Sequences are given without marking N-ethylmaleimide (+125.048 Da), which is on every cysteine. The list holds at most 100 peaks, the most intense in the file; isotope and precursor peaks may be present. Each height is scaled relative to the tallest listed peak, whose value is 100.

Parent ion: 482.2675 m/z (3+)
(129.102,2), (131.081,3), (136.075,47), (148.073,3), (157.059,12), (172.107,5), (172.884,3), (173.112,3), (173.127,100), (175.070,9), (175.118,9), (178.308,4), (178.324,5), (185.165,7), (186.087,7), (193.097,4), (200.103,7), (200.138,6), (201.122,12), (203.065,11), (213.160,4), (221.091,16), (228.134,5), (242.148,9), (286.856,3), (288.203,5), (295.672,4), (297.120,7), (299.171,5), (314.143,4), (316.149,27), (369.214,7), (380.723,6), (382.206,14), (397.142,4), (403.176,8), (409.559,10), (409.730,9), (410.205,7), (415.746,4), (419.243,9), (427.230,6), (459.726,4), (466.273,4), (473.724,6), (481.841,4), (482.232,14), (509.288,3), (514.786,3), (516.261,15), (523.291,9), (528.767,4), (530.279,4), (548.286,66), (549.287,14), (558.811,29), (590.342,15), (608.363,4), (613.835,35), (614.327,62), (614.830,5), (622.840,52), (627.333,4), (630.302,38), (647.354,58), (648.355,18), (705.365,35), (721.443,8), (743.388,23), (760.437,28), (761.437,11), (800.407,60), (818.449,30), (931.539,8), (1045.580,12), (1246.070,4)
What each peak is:
129.102: y1-H2O
172.107: internal-QA-CO
173.127: a2
186.087: internal-AN
200.103: internal-QA
200.138: internal-NI-CO
201.122: b2
228.134: internal-NI
242.148: internal-LQ
295.672: y4^2
299.171: internal-ANI
314.143: internal-QAN
382.206: b4-H2O
409.730: y6^2
427.230: internal-LQAN
466.273: y7^2
514.786: y8-NH3^2
523.291: y8^2
558.811: y9^2
590.342: y4
613.835: y10-H2O^2
614.327: y10-NH3^2
614.830: y10-NH3^2 iso1
622.840: y10^2
705.365: y5
818.449: y6
931.539: y7
1045.580: y8
Peptide matches:
* SLQANIIDTWRK, 0.99
Modified residues: none
Calculated monoisotopic mass: 1443.7834 Da
Backbone bonds with an ion: 7 of 11
Neutral mass: 1443.781 Da
Cleavage: one end was not made by the enzyme
Order not shown by the fragments: S1-L2, T9-K12

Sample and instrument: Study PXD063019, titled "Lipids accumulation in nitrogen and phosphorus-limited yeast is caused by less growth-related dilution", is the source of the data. Organisms in this study: Yarrowia lipolytica and Rhodotorula toruloides. Enzymatic digestion was performed using trypsin. Fragmentation type: HCD.